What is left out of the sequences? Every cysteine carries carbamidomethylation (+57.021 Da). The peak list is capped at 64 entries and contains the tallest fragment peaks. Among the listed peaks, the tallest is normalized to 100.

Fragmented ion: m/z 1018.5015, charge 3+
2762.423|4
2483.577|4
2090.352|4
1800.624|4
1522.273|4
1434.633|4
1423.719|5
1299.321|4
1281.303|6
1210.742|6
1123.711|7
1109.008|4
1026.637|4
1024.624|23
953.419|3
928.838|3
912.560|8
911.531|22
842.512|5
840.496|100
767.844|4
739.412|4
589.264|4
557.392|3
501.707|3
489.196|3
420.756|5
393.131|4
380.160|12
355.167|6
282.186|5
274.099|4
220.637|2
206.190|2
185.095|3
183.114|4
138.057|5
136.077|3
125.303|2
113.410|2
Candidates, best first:
  S[Phospho]LVLNTEPTECPVCYSVLAPGEAVVLR	60%
  something else	40%
Precursor neutral mass: 3052.483 Da
Fragment ions: 136.08: Imm-Y | 183.11: b(2)-98 | 282.19: b(3)-98 | 380.16: b(3) | 420.76: y(8)(2+) | 589.26: b(5)-18 | 739.41: b(7)-98 | 840.50: y(8) | 911.53: y(9) | 1024.62: y(10) | 1123.71: y(11) | 1210.74: y(12)

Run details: Species of origin: Mus musculus. The sample: strain: D10.G4.1 T cell line; material: CD4+ T cells; time: 10 min; medium: RPMI 1640 with 10% fetal bovine serum and IL-2; extract: Fe-NTA phosphopeptide enrichment of tryptic digest. Proteolytic enzyme: trypsin. Mass spectrometer used: Q Exactive HF.